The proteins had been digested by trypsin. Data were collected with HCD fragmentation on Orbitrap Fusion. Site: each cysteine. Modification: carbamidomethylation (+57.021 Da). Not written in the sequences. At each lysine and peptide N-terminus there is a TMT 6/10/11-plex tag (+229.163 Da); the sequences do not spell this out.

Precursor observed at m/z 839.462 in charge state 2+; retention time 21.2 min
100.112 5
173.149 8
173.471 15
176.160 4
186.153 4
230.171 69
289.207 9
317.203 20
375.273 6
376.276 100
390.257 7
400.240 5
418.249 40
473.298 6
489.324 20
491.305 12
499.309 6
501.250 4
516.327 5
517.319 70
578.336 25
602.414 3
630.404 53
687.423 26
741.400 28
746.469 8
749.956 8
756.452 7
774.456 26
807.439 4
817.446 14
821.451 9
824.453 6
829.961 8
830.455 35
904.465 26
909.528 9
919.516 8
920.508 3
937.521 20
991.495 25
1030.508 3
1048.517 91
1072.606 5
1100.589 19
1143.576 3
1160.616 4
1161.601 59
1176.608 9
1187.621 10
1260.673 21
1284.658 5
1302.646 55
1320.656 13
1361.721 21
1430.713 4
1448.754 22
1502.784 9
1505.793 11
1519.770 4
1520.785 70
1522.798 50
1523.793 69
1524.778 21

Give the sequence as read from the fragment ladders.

The precursor ion (m/z 839.462, charge 2+) has a neutral mass of 1676.909 Da.

Start at 19.018 (water plus a proton) and follow the y series from the C-terminus:
y1 376.276: +357.258 = K(+229.16)
y2 491.305: +115.029 = D
y3 578.336: +87.031 = S
y4 741.400: +163.064 = Y
y5 904.465: +163.065 = Y
y6 991.495: +87.030 = S
y7 1048.517: +57.022 = G
y8 1161.601: +113.084 = L/I
y9 1260.673: +99.072 = V
y10 1361.721: +101.048 = T
Delta mass, final y ion to intact peptide (MH+): 316.20 = S with the terminal +229.16

Take a proton (1.007) as the start and read the b series from the N-terminus:
b1 317.203: +316.196 = S with the terminal +229.16
b2 418.249: +101.046 = T
b3 517.319: +99.070 = V
b4 630.404: +113.085 = L/I
b5 687.423: +57.019 = G
b6 774.456: +87.033 = S
b7 937.521: +163.065 = Y
b8 1100.589: +163.068 = Y
b9 1187.621: +87.032 = S
b10 1302.646: +115.025 = D
MH+ - H2O - last b ion: 357.26 = K(+229.16)

Record: peptide STVLGSYYSDK, matched; mass 1676.903 Da, calculated. Caveat: nothing in these steps tells L from I.

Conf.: high, 99%
Annotation:
376.276	y1
491.305	y2
578.336	y3
741.400	y4
904.465	y5
991.495	y6
1048.517	y7
1161.601	y8
1260.673	y9
1361.721	y10
317.203	b1
418.249	b2
517.319	b3
630.404	b4
687.423	b5
774.456	b6
937.521	b7
1100.589	b8
1187.621	b9
1302.646	b10
473.298	y2-H2O
1030.508	y7-H2O
400.240	b2-H2O
499.309	b3-H2O
756.452	b6-H2O
919.516	b7-H2O
289.207	a1
390.257	a2
489.324	a3
909.528	a7
830.455	precursor-H2O++
230.171	tag ion